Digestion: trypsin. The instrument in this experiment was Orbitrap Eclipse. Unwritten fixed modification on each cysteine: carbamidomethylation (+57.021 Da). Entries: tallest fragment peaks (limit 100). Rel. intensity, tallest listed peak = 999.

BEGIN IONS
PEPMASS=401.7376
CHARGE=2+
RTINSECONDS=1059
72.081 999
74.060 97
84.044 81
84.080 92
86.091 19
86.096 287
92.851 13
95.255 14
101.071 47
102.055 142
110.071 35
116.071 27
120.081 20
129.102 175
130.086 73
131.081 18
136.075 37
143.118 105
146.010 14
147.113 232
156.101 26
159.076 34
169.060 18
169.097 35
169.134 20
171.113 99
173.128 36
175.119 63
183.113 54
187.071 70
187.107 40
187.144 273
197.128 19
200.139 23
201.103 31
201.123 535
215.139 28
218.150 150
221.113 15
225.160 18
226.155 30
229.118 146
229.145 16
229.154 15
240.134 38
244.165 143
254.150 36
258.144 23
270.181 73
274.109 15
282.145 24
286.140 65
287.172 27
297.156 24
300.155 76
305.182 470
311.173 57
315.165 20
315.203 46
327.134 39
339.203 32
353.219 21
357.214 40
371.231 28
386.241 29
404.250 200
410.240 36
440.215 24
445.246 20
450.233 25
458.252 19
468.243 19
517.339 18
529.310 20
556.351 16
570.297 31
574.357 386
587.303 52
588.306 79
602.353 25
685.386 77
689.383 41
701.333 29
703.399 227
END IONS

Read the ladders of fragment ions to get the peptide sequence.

Precursor record: m/z 401.7376 | charge 2+ | neutral mass 801.461 Da.

y series read C-terminus first; origin at water plus a proton (19.018):
y1 147.113: +128.095 = K
y2 218.150: +71.037 = A
y3 305.182: +87.032 = S
y4 404.250: +99.068 = V
y5 517.339: +113.089 = L/I
y6 574.357: +57.018 = G
y7 703.399: +129.042 = E
From the final y ion to the full peptide (MH+): 99.07 = V

The b series goes from the N-terminus, and its starting value is a proton (1.007):
b2 229.118: +228.111 = maybe D + L/I, or E + V, or M + P; order not shown
b3 286.140: +57.022 = G

The matching sequence is VEGIVSAK, which has a calculated mass of 801.460 Da. These steps cannot tell L from I.

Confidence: high, 99%
Peak identities:
147.113 y1
218.150 y2
305.182 y3
404.250 y4
517.339 y5
574.357 y6
703.399 y7
229.118 b2
286.140 b3
129.102 y1-H2O
130.086 y1-NH3
200.139 y2-H2O
287.172 y3-H2O
386.241 y4-H2O
556.351 y6-H2O
685.386 y7-H2O
201.123 a2
258.144 a3
131.081 int(SA-CO)
143.118 int(GI-CO)
159.076 int(SA)
169.060 int(EG-H2O)
169.097 int(VS-H2O)
171.113 int(GI)
187.071 int(EG)
187.107 int(VS)
270.181 int(GIV)
282.145 int(EGI-H2O)
300.155 int(EGI)
357.214 int(GIVS)
371.231 int(IVSA)
72.081 Imm-V
84.044 Imm-E-H2O
84.080 Imm-K-NH3
86.096 Imm-L/I
102.055 Imm-E